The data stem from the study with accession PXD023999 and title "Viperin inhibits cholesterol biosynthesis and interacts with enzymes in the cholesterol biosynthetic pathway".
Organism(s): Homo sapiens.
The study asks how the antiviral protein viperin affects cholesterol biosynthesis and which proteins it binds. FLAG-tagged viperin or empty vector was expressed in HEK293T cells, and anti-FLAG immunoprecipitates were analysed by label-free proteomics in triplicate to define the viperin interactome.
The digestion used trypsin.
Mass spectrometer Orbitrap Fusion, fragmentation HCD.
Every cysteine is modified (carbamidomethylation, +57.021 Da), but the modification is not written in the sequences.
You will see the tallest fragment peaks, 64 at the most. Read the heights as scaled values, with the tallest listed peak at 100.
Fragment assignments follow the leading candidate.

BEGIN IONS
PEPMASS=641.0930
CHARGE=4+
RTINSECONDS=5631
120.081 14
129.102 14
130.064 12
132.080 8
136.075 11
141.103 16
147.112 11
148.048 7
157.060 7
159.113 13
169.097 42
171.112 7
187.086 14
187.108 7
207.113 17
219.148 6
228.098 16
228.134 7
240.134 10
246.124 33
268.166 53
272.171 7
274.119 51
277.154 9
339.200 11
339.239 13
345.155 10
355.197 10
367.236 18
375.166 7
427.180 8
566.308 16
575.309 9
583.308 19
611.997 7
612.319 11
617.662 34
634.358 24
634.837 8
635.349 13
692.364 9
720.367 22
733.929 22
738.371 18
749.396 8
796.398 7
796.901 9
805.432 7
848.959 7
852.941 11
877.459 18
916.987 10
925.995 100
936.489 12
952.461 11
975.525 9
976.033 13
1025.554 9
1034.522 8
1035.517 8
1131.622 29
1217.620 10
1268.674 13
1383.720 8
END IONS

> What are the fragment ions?
y1+ at 147.112; y5+ at 634.358; y10+ at 1131.622; y10++ at 566.308; y11+ at 1268.674; y11++ at 634.837; y12+ at 1383.720; y12++ at 692.364; y14++ at 805.432; y15++ at 848.959; y16++ at 877.459; y17++ at 925.995; y17+++ at 617.662; y18++ at 975.525; b2+ at 274.119; b3+ at 345.155; b6+ at 612.319; y1-H2O+ at 129.102; y17-H2O++ at 916.987; a2+ at 246.124; int. AP-CO at 141.103; int. AP at 169.097; int. AV at 171.112; int. APA at 240.134; int. PAV at 268.166; int. YI at 277.154; int. APAV at 339.200; int. PGSL at 355.197; int. PAVV at 367.236; int. PNY at 375.166; int. PGSLID at 583.308; imm(Y) at 136.075; y18++ M+1 at 976.033

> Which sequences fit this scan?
{"SWAPAVVPGSLIDHPSGQKPNYIK": "secure"}